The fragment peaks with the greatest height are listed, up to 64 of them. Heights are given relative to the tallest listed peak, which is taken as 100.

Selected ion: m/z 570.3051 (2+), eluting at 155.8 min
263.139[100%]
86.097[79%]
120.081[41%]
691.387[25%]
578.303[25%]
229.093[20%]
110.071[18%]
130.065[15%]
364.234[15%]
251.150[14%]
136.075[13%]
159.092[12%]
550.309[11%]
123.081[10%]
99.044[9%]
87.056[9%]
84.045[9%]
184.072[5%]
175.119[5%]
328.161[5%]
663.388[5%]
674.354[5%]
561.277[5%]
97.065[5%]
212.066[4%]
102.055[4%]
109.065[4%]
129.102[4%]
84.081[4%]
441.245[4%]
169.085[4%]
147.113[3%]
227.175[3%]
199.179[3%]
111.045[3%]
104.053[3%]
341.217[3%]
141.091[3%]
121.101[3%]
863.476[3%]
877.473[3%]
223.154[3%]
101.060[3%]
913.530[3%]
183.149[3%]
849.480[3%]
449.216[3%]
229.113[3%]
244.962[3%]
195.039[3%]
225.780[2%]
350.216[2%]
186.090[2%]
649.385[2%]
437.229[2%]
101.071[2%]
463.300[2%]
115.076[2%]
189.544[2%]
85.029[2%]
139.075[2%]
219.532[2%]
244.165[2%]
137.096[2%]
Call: NNVLHLWPF
Est. probability: 95%
Mods: none | Formula: C56H78N14O12 | Calculated mass: 1138.5924 Da | Precursor error: +2.9 ppm | Backbone bonds with an ion: 6 of 8 | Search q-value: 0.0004 | Cleavage: one end was not made by the enzyme | Residues whose order the peaks leave open: P8-F9
Peak assignments: imm. L/I = 86.10, a1 = 87.06, imm. H = 110.07, imm. F = 120.08, imm. W = 159.09, b2-NH3 = 212.07, internal-LH-CO = 223.15, b2 = 229.09, internal-LH = 251.15, y2 = 263.14, b3 = 328.16, internal-VLH = 350.22, internal-LHL = 364.23, internal-HLW = 437.23, b4 = 441.25, y3 = 449.22, internal-VLHL = 463.30, a5 = 550.31, b5-NH3 = 561.28, b5 = 578.30, b6 = 691.39, b7 = 877.47

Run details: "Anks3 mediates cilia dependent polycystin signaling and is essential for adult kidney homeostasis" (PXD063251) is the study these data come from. The sample material stems from Mus musculus. Sample details: strain: Pkd1 flox/flox; Pax8rtTA; TetOCre; material: primary kidney cell culture; extract: anti-Anks3 immunoprecipitate, 75 kDa gel band. Enzymatic digestion was performed using trypsin. Measured on Q Exactive Plus.